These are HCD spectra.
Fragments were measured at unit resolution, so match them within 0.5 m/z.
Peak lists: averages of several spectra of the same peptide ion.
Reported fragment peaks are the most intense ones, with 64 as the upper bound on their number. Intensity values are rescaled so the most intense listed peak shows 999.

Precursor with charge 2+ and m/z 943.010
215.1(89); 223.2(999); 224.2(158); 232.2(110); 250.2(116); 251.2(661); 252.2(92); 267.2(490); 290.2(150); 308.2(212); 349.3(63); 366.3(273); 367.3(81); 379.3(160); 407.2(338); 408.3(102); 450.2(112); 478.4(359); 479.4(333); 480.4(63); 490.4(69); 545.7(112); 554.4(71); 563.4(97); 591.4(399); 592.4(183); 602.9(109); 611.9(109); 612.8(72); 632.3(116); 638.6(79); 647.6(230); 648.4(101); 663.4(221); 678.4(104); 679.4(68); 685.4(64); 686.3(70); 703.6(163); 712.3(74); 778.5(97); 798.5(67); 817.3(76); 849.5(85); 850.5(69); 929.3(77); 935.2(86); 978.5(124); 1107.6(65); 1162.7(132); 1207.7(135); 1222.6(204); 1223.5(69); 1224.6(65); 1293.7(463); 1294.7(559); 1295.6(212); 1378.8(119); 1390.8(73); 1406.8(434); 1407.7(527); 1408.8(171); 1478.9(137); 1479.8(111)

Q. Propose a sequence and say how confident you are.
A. HIGVAISGNEEDALL(+6.02)VNK
Confidence: 99%

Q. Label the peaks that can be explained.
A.
223.2  a2
251.2  b2
290.2  b3-18
308.2  b3
379.3  a4
407.2  b4
408.3  b4 iso1
450.2  a5
478.4  b5
554.4  b11^2+
563.4  a6
591.4  b6
611.9  b12^2+
663.4  y6
678.4  b7
778.5  y7
849.5  b9
978.5  b10
1107.6  b11
1207.7  y11
1222.6  b12
1223.5  b12 iso1
1293.7  b13
1294.7  y12
1295.6  y12 iso1
1390.8  y13-17
1406.8  b14
1407.7  y13
1408.8  y13 iso1
1478.9  y14
1479.8  y14 iso1

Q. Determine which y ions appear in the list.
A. y6, y7, y11, y12, y13 and y14.